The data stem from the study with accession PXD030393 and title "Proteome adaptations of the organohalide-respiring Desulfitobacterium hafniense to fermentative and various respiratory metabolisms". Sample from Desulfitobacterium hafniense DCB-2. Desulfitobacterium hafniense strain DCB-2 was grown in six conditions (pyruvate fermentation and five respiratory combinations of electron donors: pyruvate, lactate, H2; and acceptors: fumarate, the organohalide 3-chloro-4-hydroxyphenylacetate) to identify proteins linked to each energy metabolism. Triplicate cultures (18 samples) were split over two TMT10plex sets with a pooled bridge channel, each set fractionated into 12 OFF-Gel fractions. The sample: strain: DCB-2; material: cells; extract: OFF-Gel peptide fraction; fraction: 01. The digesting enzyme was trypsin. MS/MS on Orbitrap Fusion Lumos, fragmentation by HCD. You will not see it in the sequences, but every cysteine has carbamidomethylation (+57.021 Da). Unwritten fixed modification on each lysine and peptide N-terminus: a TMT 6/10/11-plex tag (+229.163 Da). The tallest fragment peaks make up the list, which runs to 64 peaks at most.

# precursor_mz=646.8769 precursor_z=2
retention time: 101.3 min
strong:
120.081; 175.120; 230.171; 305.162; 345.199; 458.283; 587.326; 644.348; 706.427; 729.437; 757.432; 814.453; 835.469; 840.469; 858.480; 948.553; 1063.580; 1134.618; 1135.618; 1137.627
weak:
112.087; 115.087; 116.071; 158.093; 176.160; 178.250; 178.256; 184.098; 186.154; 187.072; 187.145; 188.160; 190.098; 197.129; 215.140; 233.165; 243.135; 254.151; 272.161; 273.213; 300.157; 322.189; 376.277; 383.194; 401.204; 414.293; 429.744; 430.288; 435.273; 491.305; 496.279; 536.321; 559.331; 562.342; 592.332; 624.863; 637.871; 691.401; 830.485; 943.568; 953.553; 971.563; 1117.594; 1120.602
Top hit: DIEGLTIFR, near certain, 99%
Mods: only the fixed ones
Elemental formula: C56[13C]4H98N13[15N]O17
Monoisotopic mass: 1291.7339 Da
Intensity explained: 70%
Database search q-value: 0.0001
Protein: Prevent-host-death family protein (Dhaf_1929, B8FR54)
Protein's organism: Desulfitobacterium hafniense
Observed mass: 1291.739 Da
Marked peaks: 112.087 is immonium R-NH3 | 120.081 is immonium F | 158.093 is y(1)-NH3 | 175.120 is y(1) | 187.072 is int EG | 187.145 is int LT-CO | 197.129 is int LT-H2O | 215.140 is int LT | 230.171 is whole tag | 243.135 is int IE | 254.151 is int GLT-H2O | 272.161 is int GLT | 300.157 is int IEG | 305.162 is y(2)-NH3 | 322.189 is y(2) | 345.199 is b(1) | 401.204 is int EGLT | 430.288 is a(2) | 435.273 is y(3) | 458.283 is b(2) | 536.321 is y(4) | 559.331 is a(3) | 587.326 is b(3) | 637.871 is precursor-H2O++ | 644.348 is b(4) | 706.427 is y(6) | 729.437 is a(5) | 757.432 is b(5) | 830.485 is a(6) | 835.469 is y(7) | 840.469 is b(6)-H2O | 858.480 is b(6) | 943.568 is a(7) | 948.553 is y(8) | 953.553 is b(7)-H2O | 971.563 is b(7)